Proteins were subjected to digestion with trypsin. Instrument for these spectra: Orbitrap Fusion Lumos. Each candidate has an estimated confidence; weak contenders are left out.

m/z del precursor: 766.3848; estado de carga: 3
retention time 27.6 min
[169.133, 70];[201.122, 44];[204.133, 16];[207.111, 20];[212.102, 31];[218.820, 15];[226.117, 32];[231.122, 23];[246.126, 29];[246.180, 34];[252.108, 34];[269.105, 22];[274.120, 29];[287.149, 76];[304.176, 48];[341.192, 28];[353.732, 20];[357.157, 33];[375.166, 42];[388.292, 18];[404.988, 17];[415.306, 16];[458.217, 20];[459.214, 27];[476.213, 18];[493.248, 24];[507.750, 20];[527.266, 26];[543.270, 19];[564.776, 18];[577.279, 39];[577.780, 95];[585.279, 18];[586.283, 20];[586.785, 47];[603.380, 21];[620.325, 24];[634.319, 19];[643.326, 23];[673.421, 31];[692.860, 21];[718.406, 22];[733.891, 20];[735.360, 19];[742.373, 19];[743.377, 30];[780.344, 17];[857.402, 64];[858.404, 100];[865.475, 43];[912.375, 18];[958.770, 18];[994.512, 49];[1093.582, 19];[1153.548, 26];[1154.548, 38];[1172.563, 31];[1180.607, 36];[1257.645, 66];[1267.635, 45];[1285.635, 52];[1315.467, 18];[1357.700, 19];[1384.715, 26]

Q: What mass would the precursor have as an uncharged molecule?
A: 2296.133 Da, calculated as (m/z − 1.00728) × 3.

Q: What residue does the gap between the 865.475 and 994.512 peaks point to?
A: Taking the difference yields 129.037, in agreement with glutamate (E), residue mass 129.043.

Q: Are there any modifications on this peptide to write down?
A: No modification to report.

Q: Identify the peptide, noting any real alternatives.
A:
* YKHNPNYLSSVEFDTNKLK, very strong

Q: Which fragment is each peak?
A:
1285.635,b11-H2O
994.512,y8
1267.635,y11
865.475,y7
1180.607,y10
459.214,b7++
643.326,b11-H2O++
718.406,y6
603.380,y5
543.270,b4
634.319,y11++
1093.582,y9
388.292,y3

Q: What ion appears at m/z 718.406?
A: m/z 718.406: y6, the last 6 residues (DTNKLK), charge 1+.

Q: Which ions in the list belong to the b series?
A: b4 and b7.